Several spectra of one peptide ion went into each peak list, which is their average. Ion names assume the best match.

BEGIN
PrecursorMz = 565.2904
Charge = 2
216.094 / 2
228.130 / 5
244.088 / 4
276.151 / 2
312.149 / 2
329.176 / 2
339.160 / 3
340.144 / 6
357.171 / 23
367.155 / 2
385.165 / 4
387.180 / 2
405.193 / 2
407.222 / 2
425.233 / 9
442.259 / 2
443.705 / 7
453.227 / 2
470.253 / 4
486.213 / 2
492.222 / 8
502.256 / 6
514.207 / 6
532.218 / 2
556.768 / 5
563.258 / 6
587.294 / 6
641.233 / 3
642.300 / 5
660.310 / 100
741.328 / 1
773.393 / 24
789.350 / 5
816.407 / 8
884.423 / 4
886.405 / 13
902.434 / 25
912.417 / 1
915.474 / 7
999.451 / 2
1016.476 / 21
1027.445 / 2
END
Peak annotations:
- y2 +EK, 276.15
- y3 +E, 405.19
- y4 +S, 492.22
- y5 +A, 563.26
- y6 +P, 660.31
- y7 +L, 773.39
- y8 +E, 902.43
- y9 +N, 1016.48
- b2 +IN, 228.13
- b3 +E, 357.17
- b4 +L, 470.25
- y3-H2O, 387.18
- y6-H2O, 642.30
- y8-H2O, 884.42
- y9-NH3, 999.45
- b3-H2O, 339.16
- b3-NH3, 340.14
- b4-NH3, 453.23
- a3, 329.18
- a4, 442.26
- precursor-NH3^2+, 556.77
- int NE-CO, 216.09
- int NE, 244.09
- int PASE, 385.17
- int PASEE, 514.21
Proposed sequence: INELPASEEK [99%]
Elemental formula: C48H80N12O19
Bond coverage: 8 of 9
Order taken from the database: E9-K10

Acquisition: The analysed material came from Zea mays. Fragmentation technique: CID.